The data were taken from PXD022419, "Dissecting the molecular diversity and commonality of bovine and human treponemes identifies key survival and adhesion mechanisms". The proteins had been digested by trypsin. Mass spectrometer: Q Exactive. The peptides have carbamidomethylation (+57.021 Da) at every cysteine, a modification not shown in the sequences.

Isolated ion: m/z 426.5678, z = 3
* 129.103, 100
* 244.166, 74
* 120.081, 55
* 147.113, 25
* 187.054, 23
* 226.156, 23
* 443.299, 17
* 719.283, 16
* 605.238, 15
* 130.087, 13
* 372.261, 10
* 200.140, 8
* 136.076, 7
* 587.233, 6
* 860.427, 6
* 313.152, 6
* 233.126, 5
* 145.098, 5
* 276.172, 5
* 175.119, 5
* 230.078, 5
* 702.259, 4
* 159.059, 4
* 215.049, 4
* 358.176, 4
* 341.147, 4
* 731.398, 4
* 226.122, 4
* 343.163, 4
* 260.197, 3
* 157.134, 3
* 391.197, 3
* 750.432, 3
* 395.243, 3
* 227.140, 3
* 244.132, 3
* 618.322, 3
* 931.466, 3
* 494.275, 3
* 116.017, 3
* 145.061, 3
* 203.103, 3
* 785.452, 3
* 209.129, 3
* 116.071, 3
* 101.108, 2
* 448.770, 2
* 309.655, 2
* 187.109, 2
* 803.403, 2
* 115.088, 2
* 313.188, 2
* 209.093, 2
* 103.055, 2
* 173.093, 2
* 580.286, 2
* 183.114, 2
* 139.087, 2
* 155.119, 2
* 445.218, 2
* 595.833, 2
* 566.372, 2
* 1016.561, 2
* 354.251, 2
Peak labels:
  101.108 immonium K
  129.103 y1-H2O
  130.087 y1-NH3
  136.076 immonium Y
  145.061 b2
  147.113 y1
  260.197 y2
  445.218 b5
  595.833 y11^2
Proposed sequence: SGGSRYPIEALK (confidence 0.90)
PTMs: none
Formula: C56H92N16O18
Intensity explained: 29%
Bonds covered: 5 of 11
Measured neutral mass: 1276.682 Da
Order not shown by the fragments: G3-R5, Y6-A10